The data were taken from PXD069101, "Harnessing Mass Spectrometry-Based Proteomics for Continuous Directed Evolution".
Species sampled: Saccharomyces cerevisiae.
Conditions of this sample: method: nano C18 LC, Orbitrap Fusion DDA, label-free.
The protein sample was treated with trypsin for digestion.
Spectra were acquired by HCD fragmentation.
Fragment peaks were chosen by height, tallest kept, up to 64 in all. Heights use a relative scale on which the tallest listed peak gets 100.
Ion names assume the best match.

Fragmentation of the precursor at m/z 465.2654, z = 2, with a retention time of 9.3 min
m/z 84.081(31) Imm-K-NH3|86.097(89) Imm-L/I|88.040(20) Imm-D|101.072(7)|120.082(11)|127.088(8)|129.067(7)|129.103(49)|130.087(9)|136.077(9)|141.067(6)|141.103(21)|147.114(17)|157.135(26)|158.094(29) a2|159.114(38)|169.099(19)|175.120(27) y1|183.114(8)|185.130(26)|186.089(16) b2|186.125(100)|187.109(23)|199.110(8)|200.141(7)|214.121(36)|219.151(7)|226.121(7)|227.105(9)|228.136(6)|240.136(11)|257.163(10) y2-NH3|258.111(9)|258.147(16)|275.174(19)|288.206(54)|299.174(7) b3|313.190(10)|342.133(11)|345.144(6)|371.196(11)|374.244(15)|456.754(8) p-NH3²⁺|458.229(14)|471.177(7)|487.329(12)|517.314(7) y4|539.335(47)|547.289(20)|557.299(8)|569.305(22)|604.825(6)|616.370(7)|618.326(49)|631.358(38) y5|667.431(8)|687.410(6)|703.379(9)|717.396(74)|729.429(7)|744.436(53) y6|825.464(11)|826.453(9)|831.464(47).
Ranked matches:
1. NALNDKVR: uncertain, 45%
2. NAINTQIR: outside chance, 10%
Neutral mass: 928.516 Da